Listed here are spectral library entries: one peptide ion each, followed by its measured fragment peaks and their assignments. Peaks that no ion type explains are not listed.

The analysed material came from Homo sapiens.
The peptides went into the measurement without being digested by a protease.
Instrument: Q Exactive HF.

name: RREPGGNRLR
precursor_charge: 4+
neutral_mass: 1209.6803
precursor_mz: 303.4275
#mz	Intensity	annotation
157.109	2	b2^2+
175.119	3	y1
221.630	3	b3^2+
414.258	5	a3
425.226	1	b3-17
653.350	1	b6
672.391	7	y6
767.391	1	b7
769.443	14	y7
923.492	4	b8
1210.688	100	precursor
//
Certainty: 0.99

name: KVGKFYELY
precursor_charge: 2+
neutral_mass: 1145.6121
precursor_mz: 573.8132
#mz	Intensity	annotation
84.045	4	imm E-18
84.081	100	imm K-17
86.097	61	imm L/I
102.055	4	imm E
120.081	19	imm F
136.076	50	imm Y
182.081	45	y1
211.144	3	b2-17
228.171	4	b2
285.192	3	b3
295.164	13	y2
413.287	7	b4
440.180	7	internal FYE
542.344	6	b5-18
553.264	4	internal FYEL
560.358	3	b5
723.419	3	b6
834.449	3	b7-18
835.442	4	b7-17
852.464	18	b7
919.454	14	y7
965.543	13	b8
1018.519	6	y8
//
Certainty: 0.99

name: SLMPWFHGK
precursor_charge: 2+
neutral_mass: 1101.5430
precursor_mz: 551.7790
#mz	Intensity	annotation
86.097	58	imm L/I
104.053	48	imm M
120.081	25	imm F
129.103	100	y1-18
130.087	11	y1-17
147.113	10	y1
173.129	58	a2
201.124	50	b2
204.134	7	y2
341.193	16	y3
386.203	7	y6^2+
431.209	7	internal PWF
488.263	15	y4
568.268	7	internal PWFH
674.341	9	y5
771.396	89	y6
//
Certainty: 0.99